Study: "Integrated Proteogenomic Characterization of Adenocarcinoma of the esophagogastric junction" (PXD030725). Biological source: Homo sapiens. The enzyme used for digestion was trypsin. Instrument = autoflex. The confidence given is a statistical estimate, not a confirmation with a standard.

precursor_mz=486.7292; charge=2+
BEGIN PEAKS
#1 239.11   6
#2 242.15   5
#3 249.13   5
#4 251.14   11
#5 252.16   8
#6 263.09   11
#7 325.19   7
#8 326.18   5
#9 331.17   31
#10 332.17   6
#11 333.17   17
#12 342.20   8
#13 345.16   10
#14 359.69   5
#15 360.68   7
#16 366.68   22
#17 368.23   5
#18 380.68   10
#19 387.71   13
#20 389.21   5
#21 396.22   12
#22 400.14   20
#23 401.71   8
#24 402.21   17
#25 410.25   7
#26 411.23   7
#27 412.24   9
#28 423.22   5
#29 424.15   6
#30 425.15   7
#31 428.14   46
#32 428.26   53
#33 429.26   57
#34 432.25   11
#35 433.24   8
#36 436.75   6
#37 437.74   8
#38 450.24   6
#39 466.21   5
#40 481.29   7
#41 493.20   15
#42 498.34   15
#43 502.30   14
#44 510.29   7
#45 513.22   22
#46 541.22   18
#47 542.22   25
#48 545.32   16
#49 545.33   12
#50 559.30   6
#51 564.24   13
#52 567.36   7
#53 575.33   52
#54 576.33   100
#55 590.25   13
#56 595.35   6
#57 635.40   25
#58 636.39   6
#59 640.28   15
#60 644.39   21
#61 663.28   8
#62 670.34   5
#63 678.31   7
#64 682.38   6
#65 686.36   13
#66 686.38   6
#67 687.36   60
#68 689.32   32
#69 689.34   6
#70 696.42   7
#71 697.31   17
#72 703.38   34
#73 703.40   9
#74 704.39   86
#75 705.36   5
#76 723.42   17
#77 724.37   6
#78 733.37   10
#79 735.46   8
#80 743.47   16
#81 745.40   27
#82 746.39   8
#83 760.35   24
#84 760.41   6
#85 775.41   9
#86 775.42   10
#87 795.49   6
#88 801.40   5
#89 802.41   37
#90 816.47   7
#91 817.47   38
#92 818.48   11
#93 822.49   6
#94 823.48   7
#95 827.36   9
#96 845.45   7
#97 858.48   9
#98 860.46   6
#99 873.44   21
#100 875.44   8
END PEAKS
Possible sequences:
#1 C(+39.99)FHLVGEK 0.40
Precursor neutral mass: 971.444 Da
Fragment ions: 263.09 -> a2 | 333.17 -> y3 | 400.14 -> a3 | 428.14 -> b3 | 432.25 -> y4 | 513.22 -> a4 | 541.22 -> b4 | 545.33 -> y5 | 640.28 -> b5 | 682.38 -> y6 | 697.31 -> b6